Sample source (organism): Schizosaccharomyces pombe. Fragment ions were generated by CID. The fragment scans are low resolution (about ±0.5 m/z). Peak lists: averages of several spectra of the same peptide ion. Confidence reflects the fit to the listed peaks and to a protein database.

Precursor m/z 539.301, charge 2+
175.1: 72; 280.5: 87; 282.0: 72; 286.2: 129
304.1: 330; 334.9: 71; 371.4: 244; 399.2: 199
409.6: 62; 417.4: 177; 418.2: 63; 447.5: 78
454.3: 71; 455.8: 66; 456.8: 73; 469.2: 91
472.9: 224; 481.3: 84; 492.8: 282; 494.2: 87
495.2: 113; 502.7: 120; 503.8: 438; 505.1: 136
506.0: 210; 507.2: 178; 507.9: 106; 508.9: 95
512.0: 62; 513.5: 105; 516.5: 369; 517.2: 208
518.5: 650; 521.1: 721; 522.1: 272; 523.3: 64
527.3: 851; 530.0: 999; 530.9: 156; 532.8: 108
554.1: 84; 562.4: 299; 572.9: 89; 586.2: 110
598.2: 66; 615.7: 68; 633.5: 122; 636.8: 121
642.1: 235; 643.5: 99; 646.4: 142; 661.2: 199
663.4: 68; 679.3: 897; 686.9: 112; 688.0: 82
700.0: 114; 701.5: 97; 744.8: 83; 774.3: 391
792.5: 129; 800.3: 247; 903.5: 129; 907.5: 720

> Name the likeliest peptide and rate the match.
AVDIYVLER
Confidence: very high, 99%

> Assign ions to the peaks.
175.1 is y1, 286.2 is b3, 304.1 is y2, 399.2 is b4, 417.4 is y3, 418.2 is y3 13C, 454.3 is y7²⁺, 503.8 is y8²⁺, 516.5 is y4, 530.0 is precursor-H2O²⁺, 562.4 is b5, 661.2 is b6, 679.3 is y5, 774.3 is b7, 792.5 is y6, 903.5 is b8, 907.5 is y7

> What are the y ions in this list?
y1, y2, y3, y4, y5, y6, y7 and y8.